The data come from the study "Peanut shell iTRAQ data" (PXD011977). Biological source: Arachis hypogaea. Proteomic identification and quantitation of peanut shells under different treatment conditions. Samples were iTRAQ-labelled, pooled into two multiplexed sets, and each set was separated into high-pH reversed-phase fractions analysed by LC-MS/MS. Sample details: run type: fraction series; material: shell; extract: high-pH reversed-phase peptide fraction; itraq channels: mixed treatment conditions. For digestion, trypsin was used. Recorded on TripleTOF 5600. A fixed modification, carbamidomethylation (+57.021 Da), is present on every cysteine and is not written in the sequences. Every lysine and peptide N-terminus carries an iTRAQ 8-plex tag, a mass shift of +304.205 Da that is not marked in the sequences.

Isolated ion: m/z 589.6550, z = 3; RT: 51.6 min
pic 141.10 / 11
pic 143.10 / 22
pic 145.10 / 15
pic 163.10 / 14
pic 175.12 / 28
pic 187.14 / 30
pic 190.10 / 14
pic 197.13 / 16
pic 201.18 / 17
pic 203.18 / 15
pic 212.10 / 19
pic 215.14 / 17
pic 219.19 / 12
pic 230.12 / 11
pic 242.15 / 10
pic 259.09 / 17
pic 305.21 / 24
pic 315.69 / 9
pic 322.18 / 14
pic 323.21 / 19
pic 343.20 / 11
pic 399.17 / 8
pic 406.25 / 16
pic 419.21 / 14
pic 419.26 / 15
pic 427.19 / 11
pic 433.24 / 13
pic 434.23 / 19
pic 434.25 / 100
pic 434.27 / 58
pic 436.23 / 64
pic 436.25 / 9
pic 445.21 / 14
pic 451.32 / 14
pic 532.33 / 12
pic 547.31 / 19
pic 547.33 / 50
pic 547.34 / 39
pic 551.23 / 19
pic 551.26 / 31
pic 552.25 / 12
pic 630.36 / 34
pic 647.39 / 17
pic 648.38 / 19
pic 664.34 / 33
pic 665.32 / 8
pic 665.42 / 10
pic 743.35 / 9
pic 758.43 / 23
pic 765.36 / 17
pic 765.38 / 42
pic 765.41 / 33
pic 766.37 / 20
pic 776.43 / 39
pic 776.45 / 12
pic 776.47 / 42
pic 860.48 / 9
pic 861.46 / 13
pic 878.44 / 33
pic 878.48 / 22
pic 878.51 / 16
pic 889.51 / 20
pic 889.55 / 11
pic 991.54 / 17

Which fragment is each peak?
y1 (175.12) | whole tag (305.21) | y2 (322.18) | a1 (406.25) | y3-NH3 (419.21) | b1 (434.25) | y3 (436.23) | b2 (547.34) | y4 (551.26) | y4 M+1 (552.25) | b3-H2O (630.36) | b3 (648.38) | y5 (664.34) | b4-H2O (758.43) | y6 (765.38) | b4 (776.45) | y7 (878.48) | b5 (889.51) | y8 (991.54)

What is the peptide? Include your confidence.
EITQLLTLDNFR, probability 0.99

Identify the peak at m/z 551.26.
The peak at m/z 551.26 is the ion y4, which here means the last 4 residues (DNFR), charge 1+.

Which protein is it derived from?
CTLH domain-containing protein (Ahy_A01g001235, A0A445EMG6), residues 114 to 125 (other genes whose proteins hold it: 1).